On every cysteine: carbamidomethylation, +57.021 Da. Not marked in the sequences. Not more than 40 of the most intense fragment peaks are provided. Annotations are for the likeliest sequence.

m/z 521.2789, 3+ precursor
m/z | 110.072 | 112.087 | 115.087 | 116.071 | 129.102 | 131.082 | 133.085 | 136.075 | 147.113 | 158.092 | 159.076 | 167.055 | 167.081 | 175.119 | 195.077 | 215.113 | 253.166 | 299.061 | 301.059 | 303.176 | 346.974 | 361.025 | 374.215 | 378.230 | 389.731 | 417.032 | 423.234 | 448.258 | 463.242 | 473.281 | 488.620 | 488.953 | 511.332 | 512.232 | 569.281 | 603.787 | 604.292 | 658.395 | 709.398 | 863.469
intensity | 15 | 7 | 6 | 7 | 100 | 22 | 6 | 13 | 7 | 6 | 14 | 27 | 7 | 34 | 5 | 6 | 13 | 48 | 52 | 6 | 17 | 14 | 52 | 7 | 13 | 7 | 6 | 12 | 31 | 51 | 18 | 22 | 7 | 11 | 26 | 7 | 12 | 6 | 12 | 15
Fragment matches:
112.087 → Imm-R-NH3
158.092 → y(1)-NH3
175.119 → y(1)
215.113 → y(2)-NH3
253.166 → b(2)-NH3
303.176 → y(3)
374.215 → y(4)
378.230 → y(8)(2+)
473.281 → y(5)
488.620 → precursor-H3PO4(3+)
488.953 → precursor-H3PO4(3+) iso1
511.332 → b(4)
658.395 → y(7)
709.398 → b(6)-H3PO4
863.469 → b(8)-H3PO4
Match: IRIQES[Phospho]PGKVAAGR - 99%
Mods: phosphorylation on S6
Formula: C63H113N22O22P
Calculated mass: 1560.8137 Da
Intensity explained: 35%
Bond coverage: 7 of 13
Organism: Homo sapiens
Precursor neutral mass: 1560.815 Da
Stretches of unproven order: I1-Q4, E5-S6, G8-K9, A12-G13

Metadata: Origin (species): Homo sapiens. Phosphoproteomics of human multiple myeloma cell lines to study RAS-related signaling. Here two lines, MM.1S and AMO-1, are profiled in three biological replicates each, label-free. Recorded for this sample: health: multiple myeloma; strain: AMO-1; extract: phosphopeptide enrichment (Fe3+-IMAC). The digest was prepared with trypsin. Fragmentation by HCD; spectra measured on Q Exactive Plus.